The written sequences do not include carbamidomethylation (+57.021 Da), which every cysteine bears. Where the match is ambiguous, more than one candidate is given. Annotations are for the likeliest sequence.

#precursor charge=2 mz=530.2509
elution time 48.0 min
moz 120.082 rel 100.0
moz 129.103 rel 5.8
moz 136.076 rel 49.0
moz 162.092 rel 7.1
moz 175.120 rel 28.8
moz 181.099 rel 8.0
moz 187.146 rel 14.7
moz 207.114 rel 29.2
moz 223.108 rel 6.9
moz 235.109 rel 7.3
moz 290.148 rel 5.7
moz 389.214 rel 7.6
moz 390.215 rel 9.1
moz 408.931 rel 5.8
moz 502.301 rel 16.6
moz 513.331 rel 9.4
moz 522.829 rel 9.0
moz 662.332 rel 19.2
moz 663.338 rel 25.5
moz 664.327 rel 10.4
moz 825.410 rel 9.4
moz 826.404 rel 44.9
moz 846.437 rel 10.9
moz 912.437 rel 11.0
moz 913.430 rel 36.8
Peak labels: 175.120 y1 +R | 290.148 y2 +D | 389.214 y3 +V | 502.301 y4 +L | 662.332 y5 +C | 912.437 y7 +SY | 235.109 b2 +FS | 207.114 a2 | 120.082 immonium F | 136.076 immonium Y
Potential peptides:
#1 FSYCLVDR [99%]
PTMs: only the fixed ones | Molecular formula: C47H70N12O14S | Calculated monoisotopic mass: 1058.4855 Da | Share of listed intensity explained: 56% | Stretches of unproven order: none

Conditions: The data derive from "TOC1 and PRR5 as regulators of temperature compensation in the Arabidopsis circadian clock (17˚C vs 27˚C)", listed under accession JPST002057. In terms of species, the sample is from Arabidopsis thaliana. Proteins were proteolysed with trypsin. Acquisition: HCD on Orbitrap Exploris 480.